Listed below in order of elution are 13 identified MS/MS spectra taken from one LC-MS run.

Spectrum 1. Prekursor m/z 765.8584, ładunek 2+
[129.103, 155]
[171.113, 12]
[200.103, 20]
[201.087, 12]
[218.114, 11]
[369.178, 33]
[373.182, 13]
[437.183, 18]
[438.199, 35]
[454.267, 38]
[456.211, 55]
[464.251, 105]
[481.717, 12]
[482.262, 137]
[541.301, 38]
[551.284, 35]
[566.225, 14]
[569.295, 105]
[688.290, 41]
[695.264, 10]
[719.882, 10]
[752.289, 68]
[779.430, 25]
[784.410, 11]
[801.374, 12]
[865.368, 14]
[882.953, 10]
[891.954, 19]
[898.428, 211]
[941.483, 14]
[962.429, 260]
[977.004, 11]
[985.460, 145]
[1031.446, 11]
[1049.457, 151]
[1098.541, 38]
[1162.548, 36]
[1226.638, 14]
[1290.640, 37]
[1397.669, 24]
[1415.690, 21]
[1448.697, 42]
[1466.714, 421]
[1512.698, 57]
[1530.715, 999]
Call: [Gln->pyro-Glu]-QEKLSPLGEEM[Oxidation]RD
Est. probability: 99%
Modified residues: cyclisation to pyroglutamate on the N-terminus and oxidation on M11 | Source protein: Apolipoprotein A-I (APOA1, P02647) | Protein's organism: Homo sapiens
Fragment matches: b3 (369.178), y3-64 (373.182), y3 (437.183), a4 (454.267), b4-18 (464.251), y8^2 (481.717), b4 (482.262), a5 (541.301), b5-18 (551.284), y4 (566.225), b5 (569.295), y6-64 (688.290), y5 (695.264), y6 (752.289), b7 (779.430), y7-64 (801.374), y7 (865.368), y8-64 (898.428), y8 (962.429), y9-64 (985.460), y9-18 (1031.446), y9 (1049.457), y10-64 (1098.541), y10 (1162.548), y11-64 (1226.638), y11 (1290.640), b12 (1397.669), parent (1530.715)

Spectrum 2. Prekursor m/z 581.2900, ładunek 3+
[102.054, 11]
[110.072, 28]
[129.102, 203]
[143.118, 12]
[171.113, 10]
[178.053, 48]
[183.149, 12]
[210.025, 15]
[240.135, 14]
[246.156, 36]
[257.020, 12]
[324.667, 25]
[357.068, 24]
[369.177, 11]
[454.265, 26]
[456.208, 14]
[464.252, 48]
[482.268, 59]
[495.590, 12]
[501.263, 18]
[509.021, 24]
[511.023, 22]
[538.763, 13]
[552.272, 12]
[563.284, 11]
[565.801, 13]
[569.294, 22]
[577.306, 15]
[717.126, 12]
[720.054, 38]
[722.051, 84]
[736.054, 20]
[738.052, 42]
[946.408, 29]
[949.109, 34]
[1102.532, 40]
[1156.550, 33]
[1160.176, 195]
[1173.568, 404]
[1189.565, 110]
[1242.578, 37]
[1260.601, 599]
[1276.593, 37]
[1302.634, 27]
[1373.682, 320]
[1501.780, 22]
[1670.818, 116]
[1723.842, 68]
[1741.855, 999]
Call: [Gln->pyro-Glu]-QEKLSPLGEEMRDRA
Est. probability: 99%
Modified residues: cyclisation to pyroglutamate on the N-terminus | Source protein: Apolipoprotein A-I (APOA1, P02647) | Protein's organism: Homo sapiens
Fragment matches: imm(E) (102.054), internal LG-28 (143.118), internal LG (171.113), y2 (246.156), y5^2 (324.667), b3 (369.177), b4-18 (464.252), y13^3 (501.263), y9^2 (538.763), b5-17 (552.272), b5 (569.294), y8-17 (946.408), y10-17 (1156.550), y10 (1173.568), y11 (1260.601), y12 (1373.682), y13 (1501.780), parent (1741.855)

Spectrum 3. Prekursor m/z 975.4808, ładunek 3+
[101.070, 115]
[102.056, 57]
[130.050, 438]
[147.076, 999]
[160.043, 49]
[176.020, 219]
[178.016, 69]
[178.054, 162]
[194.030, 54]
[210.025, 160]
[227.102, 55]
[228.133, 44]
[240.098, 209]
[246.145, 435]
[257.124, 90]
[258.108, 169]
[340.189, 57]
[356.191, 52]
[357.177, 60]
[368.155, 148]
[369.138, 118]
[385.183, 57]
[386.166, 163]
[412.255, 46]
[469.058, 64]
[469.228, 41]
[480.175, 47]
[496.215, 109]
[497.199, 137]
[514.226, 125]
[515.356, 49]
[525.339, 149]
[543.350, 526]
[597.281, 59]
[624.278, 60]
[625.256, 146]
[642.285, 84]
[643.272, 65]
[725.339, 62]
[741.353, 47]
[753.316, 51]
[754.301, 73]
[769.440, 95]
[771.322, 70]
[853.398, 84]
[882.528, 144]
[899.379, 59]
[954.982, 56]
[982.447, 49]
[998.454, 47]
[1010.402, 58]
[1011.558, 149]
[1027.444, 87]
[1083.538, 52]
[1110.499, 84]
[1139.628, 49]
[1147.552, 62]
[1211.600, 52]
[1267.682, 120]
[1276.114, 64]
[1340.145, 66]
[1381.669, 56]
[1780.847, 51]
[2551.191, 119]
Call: KTLSLPELEQQQEQQQEQQQEQVQ
Est. probability: 99%
Modified residues: none | Source protein: Apolipoprotein A-IV (APOA4, P06727) | Protein's organism: Homo sapiens
Fragment matches: imm(Q) (101.070), imm(E) (102.056), y1-17 (130.050), y1 (147.076), internal PE (227.102), y2-18 (228.133), internal EQ-18 (240.098), y2 (246.145), internal QQ (257.124), internal EQ (258.108), y3-18 (356.191), y3-17 (357.177), internal EQQ-18 (368.155), internal QQQ (385.183), internal EQQ (386.166), b4-18 (412.255), internal PELE (469.228), internal EQQQ (514.226), a5 (515.356), b5-18 (525.339), b5 (543.350), y6-18 (741.353), b7 (769.440), b8 (882.528), b16^2 (954.982), y8-18 (998.454), b9 (1011.558), b18^2 (1083.538), b10 (1139.628), b19^2 (1147.552), b20^2 (1211.600), b11 (1267.682), b21^2 (1276.114), b22^2 (1340.145), b21 (2551.191)

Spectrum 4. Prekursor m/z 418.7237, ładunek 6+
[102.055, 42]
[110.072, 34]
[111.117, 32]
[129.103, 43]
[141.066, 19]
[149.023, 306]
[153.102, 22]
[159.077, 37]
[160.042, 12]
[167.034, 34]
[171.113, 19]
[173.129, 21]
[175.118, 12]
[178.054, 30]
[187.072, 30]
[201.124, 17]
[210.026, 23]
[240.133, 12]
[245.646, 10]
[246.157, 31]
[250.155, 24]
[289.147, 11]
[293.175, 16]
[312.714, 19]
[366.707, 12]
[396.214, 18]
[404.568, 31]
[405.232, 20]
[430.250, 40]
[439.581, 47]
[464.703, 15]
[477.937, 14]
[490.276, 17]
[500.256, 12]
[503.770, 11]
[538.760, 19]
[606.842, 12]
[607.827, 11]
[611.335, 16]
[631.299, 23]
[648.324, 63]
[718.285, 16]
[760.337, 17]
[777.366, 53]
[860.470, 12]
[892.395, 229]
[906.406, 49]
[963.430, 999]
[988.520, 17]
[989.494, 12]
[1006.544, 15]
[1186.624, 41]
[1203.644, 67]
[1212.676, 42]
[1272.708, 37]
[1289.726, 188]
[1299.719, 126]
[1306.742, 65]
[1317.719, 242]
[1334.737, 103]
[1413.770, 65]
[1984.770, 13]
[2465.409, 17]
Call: QKLHELQEKLSPLGEEMRDRA
Est. probability: 90%
Modified residues: none | Source protein: Apolipoprotein A-I (APOA1, P02647) | Protein's organism: Homo sapiens
Fragment matches: imm(E) (102.055), imm(H) (110.072), internal GE-28 (159.077), internal LG (171.113), internal LS-28 (173.129), internal GE (187.072), internal LS (201.124), b2-17 (240.133), b4-17^2 (245.646), y2 (246.157), b6-17^2 (366.707), b12^3 (477.937), b4-17 (490.276), y4-17 (500.256), b8^2 (503.770), y9^2 (538.760), y5-17 (631.299), y5 (648.324), y6-17 (760.337), y6 (777.366), b7-17 (860.470), y7 (906.406), y8 (963.430), b8-18 (988.520), b8-17 (989.494), b8 (1006.544), a11 (1306.742), b11-17 (1317.719), b11 (1334.737), b12-18 (1413.770)

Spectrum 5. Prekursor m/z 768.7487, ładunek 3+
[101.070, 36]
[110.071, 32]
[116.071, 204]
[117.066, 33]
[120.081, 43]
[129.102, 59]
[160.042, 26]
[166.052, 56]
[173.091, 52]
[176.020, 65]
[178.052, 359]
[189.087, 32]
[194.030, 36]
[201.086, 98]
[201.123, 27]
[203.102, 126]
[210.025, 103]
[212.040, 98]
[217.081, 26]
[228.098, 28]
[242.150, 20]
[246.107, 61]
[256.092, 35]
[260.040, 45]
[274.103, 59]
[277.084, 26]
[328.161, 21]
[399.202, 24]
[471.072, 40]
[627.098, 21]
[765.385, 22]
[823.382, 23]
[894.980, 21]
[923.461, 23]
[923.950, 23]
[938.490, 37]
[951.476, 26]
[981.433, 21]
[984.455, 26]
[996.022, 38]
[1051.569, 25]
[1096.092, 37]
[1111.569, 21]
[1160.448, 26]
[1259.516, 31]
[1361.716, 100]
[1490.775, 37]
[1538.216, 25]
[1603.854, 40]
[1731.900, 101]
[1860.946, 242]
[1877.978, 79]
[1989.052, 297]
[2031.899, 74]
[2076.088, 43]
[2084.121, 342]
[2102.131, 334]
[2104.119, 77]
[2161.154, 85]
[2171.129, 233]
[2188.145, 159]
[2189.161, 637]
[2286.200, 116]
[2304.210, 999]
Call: AELQEGARQKLHELQEKLSP
Est. probability: 99%
Modified residues: none | Source protein: Apolipoprotein A-I (APOA1, P02647) | Protein's organism: Homo sapiens
Fragment matches: imm(Q) (101.070), imm(H) (110.071), y1 (116.071), a2 (173.091), b2 (201.086), internal LS (201.123), y2 (203.102), internal LQ (242.150), y17^2 (996.022), b18^2 (1051.569), b10 (1111.569), b12 (1361.716), b13 (1490.775), b14 (1603.854), b15 (1731.900), b16 (1860.946), b17 (1989.052), b18-18 (2084.121), b18 (2102.131), y18 (2104.119), a19 (2161.154), b19-18 (2171.129), b19 (2189.161), parent (2304.210)

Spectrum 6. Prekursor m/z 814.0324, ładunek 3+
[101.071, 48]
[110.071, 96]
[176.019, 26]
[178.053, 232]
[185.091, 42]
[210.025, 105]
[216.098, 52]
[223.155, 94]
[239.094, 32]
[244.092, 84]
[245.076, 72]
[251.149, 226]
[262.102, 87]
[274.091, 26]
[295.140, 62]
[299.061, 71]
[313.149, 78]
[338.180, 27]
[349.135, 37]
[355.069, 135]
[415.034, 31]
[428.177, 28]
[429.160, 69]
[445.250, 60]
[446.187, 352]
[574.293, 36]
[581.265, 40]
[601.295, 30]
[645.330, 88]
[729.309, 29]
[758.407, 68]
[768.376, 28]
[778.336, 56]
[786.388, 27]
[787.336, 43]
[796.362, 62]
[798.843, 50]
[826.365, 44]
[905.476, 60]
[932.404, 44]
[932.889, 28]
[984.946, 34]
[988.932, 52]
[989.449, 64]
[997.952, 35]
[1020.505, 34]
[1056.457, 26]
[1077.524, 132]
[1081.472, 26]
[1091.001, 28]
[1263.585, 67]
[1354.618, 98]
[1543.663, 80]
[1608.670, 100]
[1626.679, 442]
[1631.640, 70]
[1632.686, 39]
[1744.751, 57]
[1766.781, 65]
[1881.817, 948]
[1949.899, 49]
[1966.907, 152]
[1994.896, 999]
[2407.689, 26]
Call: HLSQDTGSPSGMRPWEDLPSQD
Est. probability: 90%
Modified residues: none | Source protein: Coagulation factor V (F5, P12259) | Protein's organism: Homo sapiens
Fragment matches: imm(Q) (101.071), imm(H) (110.071), internal SP (185.091), internal SQ (216.098), a2 (223.155), y2-18 (244.092), y2-17 (245.076), b2 (251.149), y2 (262.102), internal PSQ-18 (295.140), internal PSQ (313.149), b3 (338.180), y3 (349.135), y4-18 (428.177), y4-17 (429.160), y4 (446.187), b5 (581.265), b8 (826.365), b17-18^2 (932.404), b17-17^2 (932.889), b18-17^2 (989.449), b18^2 (997.952), b20-17^2 (1081.472), b13 (1354.618), b16 (1766.781), b17 (1881.817), a18 (1966.907), b18 (1994.896)

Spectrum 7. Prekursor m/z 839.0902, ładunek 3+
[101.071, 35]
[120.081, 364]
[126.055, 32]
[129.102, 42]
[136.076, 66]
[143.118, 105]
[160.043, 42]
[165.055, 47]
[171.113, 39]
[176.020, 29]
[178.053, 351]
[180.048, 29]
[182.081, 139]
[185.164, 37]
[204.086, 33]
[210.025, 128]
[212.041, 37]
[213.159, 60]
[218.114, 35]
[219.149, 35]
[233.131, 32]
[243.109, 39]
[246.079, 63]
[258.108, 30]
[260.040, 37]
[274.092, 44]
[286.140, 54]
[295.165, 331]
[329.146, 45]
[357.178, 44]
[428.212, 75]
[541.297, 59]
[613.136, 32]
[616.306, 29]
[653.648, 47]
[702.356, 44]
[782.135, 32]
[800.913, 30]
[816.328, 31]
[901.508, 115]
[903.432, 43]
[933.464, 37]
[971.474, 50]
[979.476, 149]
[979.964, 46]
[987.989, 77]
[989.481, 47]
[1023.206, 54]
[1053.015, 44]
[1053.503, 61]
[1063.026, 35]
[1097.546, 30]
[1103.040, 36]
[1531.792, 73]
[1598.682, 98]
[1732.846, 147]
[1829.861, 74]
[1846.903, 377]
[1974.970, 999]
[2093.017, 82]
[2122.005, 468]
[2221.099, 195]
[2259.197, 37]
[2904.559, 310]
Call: AVDAALKKYNSQNQSNNQFVLY
Est. probability: 99%
Modified residues: none | Source protein: Kininogen-1 (KNG1, P01042) | Protein's organism: Homo sapiens
Fragment matches: imm(Q) (101.071), imm(F) (120.081), imm(Y) (136.076), a2 (143.118), b2 (171.113), y1 (182.081), internal VL-28 (185.164), internal VL (213.159), internal QN (243.109), internal DAA (258.108), b3 (286.140), y2 (295.165), b4 (357.178), b5 (428.212), b6 (541.297), b13^2 (702.356), b15-18^2 (800.913), b18-17^2 (979.476), b18^2 (987.989), b19-17^2 (1053.015), b14 (1531.792), b16 (1732.846), b17-17 (1829.861), b17 (1846.903), b18 (1974.970), b19 (2122.005), b20 (2221.099)

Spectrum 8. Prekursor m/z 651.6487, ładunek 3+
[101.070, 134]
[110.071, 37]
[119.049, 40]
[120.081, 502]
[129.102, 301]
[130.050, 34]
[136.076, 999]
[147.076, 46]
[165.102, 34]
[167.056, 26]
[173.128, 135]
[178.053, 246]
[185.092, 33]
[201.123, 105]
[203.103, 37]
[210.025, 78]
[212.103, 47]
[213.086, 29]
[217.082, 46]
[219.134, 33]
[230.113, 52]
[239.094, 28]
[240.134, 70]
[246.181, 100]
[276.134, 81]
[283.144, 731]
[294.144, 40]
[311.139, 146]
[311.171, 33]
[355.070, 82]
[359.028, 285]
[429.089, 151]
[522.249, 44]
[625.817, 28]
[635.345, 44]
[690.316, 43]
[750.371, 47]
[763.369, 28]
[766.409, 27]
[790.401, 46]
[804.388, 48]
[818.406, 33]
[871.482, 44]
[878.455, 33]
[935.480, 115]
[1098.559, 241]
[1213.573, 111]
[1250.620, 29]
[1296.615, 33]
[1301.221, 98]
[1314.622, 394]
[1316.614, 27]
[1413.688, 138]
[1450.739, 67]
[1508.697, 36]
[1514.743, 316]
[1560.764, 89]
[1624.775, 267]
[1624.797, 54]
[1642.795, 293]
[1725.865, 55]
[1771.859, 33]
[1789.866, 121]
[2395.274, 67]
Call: YFQTVTDYGKDLM[Oxidation]EKV
Est. probability: 99%
Modified residues: oxidation on M13 | Source protein: Apolipoprotein A-II (APOA2, P02652) | Protein's organism: Homo sapiens
Fragment matches: imm(Q) (101.070), imm(F) (120.081), imm(Y) (136.076), internal TV-28 (173.128), internal TV (201.123), internal QT-18 (212.103), internal TD (217.082), internal QT (230.113), y2 (246.181), internal FQ (276.134), a2 (283.144), b2 (311.139), y5 (635.345), y6 (750.371), y8-64 (871.482), y7 (878.455), y8 (935.480), y9 (1098.559), y10 (1213.573), y11-64 (1250.620), y11-18 (1296.615), y11 (1314.622), y12 (1413.688), y13-64 (1450.739), y13 (1514.743), y14-18 (1624.797), y14 (1642.795), y15-64 (1725.865), y15-18 (1771.859), y15 (1789.866)

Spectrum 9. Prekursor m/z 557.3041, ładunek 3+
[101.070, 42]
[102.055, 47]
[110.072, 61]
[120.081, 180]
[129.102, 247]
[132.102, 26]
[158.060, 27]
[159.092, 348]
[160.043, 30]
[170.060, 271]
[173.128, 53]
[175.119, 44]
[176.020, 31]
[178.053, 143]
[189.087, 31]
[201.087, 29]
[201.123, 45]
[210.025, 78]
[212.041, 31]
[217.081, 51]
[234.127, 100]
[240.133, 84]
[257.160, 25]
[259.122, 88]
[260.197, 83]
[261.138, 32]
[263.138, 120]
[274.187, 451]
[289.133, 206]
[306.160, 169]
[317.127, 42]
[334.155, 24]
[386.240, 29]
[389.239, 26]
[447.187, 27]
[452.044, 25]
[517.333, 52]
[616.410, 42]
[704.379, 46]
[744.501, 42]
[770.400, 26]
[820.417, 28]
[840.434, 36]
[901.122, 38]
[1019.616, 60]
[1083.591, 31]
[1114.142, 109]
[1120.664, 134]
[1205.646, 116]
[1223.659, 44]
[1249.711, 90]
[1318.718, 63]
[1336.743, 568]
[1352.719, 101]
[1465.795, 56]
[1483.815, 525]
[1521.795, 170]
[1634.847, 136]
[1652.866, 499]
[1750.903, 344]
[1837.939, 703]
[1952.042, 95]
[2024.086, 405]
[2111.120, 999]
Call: WFSETFQKVKEKL
Est. probability: 99%
Modified residues: none | Source protein: Apolipoprotein C-I (APOC1, P02654) | Protein's organism: Homo sapiens
Fragment matches: imm(Q) (101.070), imm(E) (102.055), imm(F) (120.081), y1 (132.102), imm(W) (159.092), y2 (260.197), a2 (306.160), b2 (334.155), internal KEK (386.240), y3 (389.239), y4 (517.333), y5 (616.410), y6 (744.501), y8 (1019.616), y9 (1120.664), y10 (1249.711), y11 (1336.743), y12-18 (1465.795), y12 (1483.815)

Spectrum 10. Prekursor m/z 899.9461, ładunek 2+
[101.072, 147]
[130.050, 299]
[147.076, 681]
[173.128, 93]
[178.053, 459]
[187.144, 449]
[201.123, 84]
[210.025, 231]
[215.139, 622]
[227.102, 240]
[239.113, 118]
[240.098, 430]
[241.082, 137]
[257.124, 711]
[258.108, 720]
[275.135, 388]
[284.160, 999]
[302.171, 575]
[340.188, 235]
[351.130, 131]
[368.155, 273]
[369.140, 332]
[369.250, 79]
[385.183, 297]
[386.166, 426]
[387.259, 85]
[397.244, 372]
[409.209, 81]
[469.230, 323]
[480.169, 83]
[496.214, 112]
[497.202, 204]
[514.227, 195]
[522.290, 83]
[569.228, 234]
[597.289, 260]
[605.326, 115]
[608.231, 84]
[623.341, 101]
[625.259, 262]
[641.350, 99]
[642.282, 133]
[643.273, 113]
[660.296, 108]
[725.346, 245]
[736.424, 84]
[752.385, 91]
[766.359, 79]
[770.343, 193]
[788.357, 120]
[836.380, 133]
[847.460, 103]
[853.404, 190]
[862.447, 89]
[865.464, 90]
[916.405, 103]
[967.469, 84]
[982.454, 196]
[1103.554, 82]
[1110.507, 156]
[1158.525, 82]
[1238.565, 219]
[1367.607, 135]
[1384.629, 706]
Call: TLSLPELEQQQEQQQ
Est. probability: 99%
Modified residues: none | Source protein: Apolipoprotein A-IV (APOA4, P06727) | Protein's organism: Homo sapiens
Fragment matches: imm(Q) (101.072), y1-17 (130.050), y1 (147.076), internal LS-28 (173.128), a2 (187.144), internal LS (201.123), b2 (215.139), internal PE (227.102), y2-18 (257.124), y2-17 (258.108), y2 (275.135), b3-18 (284.160), b3 (302.171), internal LPE (340.188), y3-18 (385.183), y3-17 (386.166), b4-18 (397.244), internal PELE (469.230), y4-18 (514.227), internal PELEQ (597.289), b6-18 (623.341), b6 (641.350), y5-18 (642.282), y5-17 (643.273), y5 (660.296), internal PELEQQ (725.346), b7-18 (736.424), y6-18 (770.343), y6 (788.357), b8-18 (865.464), y7 (916.405), y9 (1158.525), y11-17 (1367.607), y11 (1384.629)

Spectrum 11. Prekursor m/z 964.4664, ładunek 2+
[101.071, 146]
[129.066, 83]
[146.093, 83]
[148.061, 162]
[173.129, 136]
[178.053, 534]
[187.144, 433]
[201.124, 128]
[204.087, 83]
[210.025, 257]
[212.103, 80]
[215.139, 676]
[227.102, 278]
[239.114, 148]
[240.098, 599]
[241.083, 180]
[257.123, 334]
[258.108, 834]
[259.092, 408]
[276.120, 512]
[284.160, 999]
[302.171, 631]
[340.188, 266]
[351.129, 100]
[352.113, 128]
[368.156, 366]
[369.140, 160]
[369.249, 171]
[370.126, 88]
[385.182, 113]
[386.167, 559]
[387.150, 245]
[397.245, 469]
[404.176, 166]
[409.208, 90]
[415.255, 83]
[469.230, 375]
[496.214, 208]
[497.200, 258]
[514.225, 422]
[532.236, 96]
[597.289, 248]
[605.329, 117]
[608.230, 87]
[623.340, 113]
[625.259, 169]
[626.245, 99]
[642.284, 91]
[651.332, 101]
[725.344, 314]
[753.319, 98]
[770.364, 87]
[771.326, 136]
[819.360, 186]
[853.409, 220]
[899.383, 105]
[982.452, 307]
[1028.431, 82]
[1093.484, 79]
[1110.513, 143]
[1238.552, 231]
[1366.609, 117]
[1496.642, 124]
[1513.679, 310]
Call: TLSLPELEQQQEQQQE
Est. probability: 90%
Modified residues: none | Source protein: Apolipoprotein A-IV (APOA4, P06727) | Protein's organism: Homo sapiens
Fragment matches: imm(Q) (101.071), y1 (148.061), internal LS-28 (173.129), a2 (187.144), internal LS (201.124), b2 (215.139), internal PE (227.102), internal QQ (257.123), y2-18 (258.108), y2-17 (259.092), y2 (276.120), b3-18 (284.160), b3 (302.171), internal LPE (340.188), internal QQQ (385.182), y3-18 (386.167), y3-17 (387.150), b4-18 (397.245), y3 (404.176), b4 (415.255), internal PELE (469.230), y4-18 (514.225), y4 (532.236), internal PELEQ (597.289), b6-18 (623.340), internal PELEQQ (725.344), y6-18 (771.326), y7-18 (899.383), y8-17 (1028.431), y12-17 (1496.642), y12 (1513.679)

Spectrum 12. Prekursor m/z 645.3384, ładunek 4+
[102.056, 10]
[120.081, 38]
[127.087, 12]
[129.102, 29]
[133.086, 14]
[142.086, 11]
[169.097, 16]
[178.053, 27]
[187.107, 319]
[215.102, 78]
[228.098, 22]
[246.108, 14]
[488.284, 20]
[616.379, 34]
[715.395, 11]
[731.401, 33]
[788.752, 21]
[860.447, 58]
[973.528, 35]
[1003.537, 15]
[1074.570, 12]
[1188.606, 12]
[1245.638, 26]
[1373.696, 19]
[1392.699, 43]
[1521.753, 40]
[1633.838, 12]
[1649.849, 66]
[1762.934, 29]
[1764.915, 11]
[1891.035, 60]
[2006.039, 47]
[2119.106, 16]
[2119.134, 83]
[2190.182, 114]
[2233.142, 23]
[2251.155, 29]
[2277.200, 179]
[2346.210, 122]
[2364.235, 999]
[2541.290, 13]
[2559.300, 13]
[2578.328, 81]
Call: DVSSALDKLKEFGNTLEDKAREL
Est. probability: 99%
Modified residues: none | Source protein: Apolipoprotein C-I (APOC1, P02654) | Protein's organism: Homo sapiens
Fragment matches: imm(E) (102.056), imm(F) (120.081), a2 (187.107), b2 (215.102), internal SSA-18 (228.098), internal SSA (246.108), y4 (488.284), y5 (616.379), y6 (731.401), y21^3 (788.752), y7 (860.447), y8 (973.528), y17^2 (1003.537), y9 (1074.570), y10 (1188.606), y11 (1245.638), b13-17 (1373.696), y12 (1392.699), y13 (1521.753), y14 (1649.849), y15 (1762.934), y16 (1891.035), y17 (2006.039), y18 (2119.134), y19 (2190.182), y20 (2277.200), y21-18 (2346.210), y21 (2364.235), parent (2578.328)

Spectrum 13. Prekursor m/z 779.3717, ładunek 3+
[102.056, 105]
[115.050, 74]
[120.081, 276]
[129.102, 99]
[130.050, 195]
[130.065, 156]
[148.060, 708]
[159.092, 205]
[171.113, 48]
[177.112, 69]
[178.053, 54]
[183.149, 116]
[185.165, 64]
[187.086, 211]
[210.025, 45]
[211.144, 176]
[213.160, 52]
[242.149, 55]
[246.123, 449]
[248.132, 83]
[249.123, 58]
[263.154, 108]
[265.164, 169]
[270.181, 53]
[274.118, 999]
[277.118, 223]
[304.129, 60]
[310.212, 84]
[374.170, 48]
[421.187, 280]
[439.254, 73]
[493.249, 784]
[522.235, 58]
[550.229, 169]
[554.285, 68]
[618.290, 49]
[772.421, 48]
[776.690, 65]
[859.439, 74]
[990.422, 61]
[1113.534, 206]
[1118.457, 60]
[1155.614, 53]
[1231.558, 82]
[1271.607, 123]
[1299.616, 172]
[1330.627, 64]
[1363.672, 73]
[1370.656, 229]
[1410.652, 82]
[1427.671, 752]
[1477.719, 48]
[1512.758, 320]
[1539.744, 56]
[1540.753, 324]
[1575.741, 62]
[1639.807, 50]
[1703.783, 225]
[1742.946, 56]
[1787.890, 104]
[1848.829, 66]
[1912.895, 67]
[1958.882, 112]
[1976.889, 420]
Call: SWFEPLVEDM[Oxidation]QRQWAGLVE
Est. probability: 90%
Modified residues: oxidation on M10 | Source protein: Apolipoprotein E (APOE, P02649) | Protein's organism: Homo sapiens
Fragment matches: imm(E) (102.056), imm(F) (120.081), y1-18 (130.050), y1 (148.060), imm(W) (159.092), internal AGL (242.149), a2 (246.123), internal GLV (270.181), b2 (274.118), internal PLV (310.212), internal FEP (374.170), b3 (421.187), internal EPLV (439.254), a4 (522.235), b4 (550.229), internal PLVED (554.285), b7 (859.439), y11-18 (1330.627), b14 (1848.829), b16-64 (1912.895), b16-18 (1958.882), b16 (1976.889)

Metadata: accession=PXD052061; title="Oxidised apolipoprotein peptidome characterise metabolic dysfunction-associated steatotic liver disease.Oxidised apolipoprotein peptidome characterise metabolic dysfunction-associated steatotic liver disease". Sampled organism(s): Homo sapiens. Sample conditions: material: serum. Measurement was carried out with no protease digestion. Instrument = Q Exactive.